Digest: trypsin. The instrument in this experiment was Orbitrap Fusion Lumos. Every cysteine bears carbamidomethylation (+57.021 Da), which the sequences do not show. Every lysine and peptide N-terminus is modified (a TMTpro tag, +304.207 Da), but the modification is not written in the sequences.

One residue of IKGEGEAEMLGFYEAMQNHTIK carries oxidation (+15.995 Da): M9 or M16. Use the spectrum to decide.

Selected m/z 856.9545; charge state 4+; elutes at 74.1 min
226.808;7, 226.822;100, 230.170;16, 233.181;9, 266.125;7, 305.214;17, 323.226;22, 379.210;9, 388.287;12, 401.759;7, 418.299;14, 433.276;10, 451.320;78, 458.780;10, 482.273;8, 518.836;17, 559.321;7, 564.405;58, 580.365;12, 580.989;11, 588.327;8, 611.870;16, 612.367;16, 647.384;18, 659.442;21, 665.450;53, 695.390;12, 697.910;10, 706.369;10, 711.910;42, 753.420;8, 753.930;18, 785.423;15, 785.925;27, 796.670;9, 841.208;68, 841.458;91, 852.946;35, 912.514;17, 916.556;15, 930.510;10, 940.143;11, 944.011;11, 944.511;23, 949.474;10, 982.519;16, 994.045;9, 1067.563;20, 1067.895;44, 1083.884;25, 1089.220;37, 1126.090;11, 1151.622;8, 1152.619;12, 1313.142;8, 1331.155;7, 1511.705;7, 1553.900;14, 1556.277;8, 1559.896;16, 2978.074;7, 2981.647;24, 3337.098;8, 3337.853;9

The site is M9, and the peptide is written IKGEGEAEM(ox)LGFYEAMQNHTIK. The ions y7^2 at 588.327, b9^2 at 785.423 and b12^2 at 944.011 fit M9 and not M16.

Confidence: near certain
Peaks accounted for: tag ion = 305.214, y4^2 = 401.759, b1 = 418.299, y1 = 451.320, y5^2 = 458.780, b4^2 = 518.836, y2 = 564.405, y7^2 = 588.327, b6^2 = 611.870, b6^2+i = 612.367, b7^2 = 647.384, y3 = 665.450, b8^2 = 711.910, b9^2 = 785.423, b9^2+i = 785.925, y5 = 916.556, b12^2 = 944.011, b12^2+i = 944.511